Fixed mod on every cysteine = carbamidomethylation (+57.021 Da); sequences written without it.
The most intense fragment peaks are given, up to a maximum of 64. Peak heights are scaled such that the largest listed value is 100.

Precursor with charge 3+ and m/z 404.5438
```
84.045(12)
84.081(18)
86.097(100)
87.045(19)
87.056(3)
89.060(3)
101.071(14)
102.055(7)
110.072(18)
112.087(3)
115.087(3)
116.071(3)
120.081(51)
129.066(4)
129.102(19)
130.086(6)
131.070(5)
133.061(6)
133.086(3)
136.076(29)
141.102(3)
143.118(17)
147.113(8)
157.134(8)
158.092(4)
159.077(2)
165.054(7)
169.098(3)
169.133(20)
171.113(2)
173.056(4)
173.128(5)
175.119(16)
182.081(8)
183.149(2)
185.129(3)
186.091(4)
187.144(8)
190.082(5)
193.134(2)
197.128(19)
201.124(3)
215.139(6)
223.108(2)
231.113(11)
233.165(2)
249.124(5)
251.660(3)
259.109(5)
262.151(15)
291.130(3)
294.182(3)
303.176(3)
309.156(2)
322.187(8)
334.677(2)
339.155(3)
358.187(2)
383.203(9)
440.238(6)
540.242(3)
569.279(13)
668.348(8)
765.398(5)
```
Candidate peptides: {"EFGIPVEHQR": "very high"}
Matched intensity: 57% | Bond coverage: 6 of 9 | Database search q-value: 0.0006 | Neutral mass: 1210.610 Da | Stretches of unproven order: E1-I4
Peak annotations: y1 175.119 | y2 303.176 | y3 440.238 | y4 569.279 | y5 668.348 | y5 2+ 334.677 | y6 765.398 | y6 2+ 383.203 | y1-NH3 158.092 | b2-H2O 259.109 | a1 102.055 | a2 249.124 | internal GI-CO 143.118 | internal PV-CO 169.133 | internal GI 171.113 | internal PV 197.128 | imm(E-H2O) 84.045 | imm(L/I) 86.097 | imm(Q) 101.071 | imm(H) 110.072 | imm(R-NH3) 112.087 | imm(F) 120.081

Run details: Enzyme used for proteolysis: trypsin. The method of fragmentation was HCD.